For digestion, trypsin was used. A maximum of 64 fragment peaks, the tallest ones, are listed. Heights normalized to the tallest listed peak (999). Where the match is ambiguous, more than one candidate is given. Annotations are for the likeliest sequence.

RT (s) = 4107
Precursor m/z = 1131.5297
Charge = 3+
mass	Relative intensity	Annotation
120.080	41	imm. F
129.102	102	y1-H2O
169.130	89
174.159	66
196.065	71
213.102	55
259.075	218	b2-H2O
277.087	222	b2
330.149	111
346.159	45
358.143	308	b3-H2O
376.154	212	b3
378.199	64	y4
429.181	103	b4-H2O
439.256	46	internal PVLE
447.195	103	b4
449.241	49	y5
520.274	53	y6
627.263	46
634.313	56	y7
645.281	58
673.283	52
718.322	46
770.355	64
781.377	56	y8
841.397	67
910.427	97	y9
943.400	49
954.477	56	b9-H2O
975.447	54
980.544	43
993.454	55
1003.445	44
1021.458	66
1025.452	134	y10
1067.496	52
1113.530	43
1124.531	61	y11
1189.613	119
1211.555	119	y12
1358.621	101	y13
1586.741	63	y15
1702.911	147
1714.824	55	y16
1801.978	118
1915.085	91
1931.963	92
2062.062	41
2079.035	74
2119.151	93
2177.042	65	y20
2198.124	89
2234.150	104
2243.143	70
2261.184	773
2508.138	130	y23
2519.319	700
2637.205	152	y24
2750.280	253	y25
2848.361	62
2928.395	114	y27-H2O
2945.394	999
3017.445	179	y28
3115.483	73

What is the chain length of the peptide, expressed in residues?
31 amino acid residues.

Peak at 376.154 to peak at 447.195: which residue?
Spacing 71.041 -> alanine (A), residue mass 71.037.

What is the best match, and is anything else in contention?
EM[+15.9949]VAPVLESEDALYDKIDFSVDEFNAASGSK
Estimated probability: 99%

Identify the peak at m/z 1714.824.
The peak at m/z 1714.824 comes from y16, that is, the last 16 residues (KIDFSVDEFNAASGSK), charge 1+.

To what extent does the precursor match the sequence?
With a calculated m/z of 1131.5291, the error comes to +0.6 ppm.

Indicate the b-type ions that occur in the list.
b2, b3 and b4.

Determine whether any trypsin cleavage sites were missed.
The sequence shows 1: after K16.